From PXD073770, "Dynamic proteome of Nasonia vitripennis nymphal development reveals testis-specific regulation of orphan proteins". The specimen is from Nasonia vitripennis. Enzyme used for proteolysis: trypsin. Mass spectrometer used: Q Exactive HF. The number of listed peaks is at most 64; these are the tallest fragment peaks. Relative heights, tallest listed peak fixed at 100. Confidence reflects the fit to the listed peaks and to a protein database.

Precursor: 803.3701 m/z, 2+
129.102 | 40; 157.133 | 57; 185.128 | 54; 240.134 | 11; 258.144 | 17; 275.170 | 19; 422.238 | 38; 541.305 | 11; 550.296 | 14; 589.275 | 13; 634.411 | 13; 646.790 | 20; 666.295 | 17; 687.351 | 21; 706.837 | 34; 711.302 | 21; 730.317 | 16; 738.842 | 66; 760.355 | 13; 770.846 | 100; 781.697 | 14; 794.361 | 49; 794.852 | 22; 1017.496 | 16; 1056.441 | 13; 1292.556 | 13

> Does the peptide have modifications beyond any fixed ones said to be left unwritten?
Yes. Present: carbamidomethylation on C5.

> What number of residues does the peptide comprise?
13 residues long.

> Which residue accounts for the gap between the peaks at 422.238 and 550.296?
Taking the difference yields 128.058, in agreement with glutamine (Q), residue mass 128.059.

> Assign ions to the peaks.
129.102 → y_1-H2O
157.133 → a_2
185.128 → b_2
258.144 → y_2-NH3
275.170 → y_2
422.238 → y_3
550.296 → y_4
589.275 → y_9 2+
646.790 → y_10 2+
666.295 → b_11 2+
687.351 → y_5
711.302 → y_11 2+
730.317 → b_12 2+
794.361 → precursor-H2O 2+
794.852 → precursor-NH3 2+
1017.496 → y_8
1056.441 → b_9
1292.556 → y_10

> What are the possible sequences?
ALEDC(cam)SKDHQFQK (near certain, 99%)

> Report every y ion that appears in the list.
y2, y3, y4, y5, y8, y9, y10 and y11.

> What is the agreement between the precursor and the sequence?
Error in ppm: +0.2 (calculated m/z 803.3699).

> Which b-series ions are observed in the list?
b2, b9, b11 and b12.

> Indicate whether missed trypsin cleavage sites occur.
1 missed, following K7.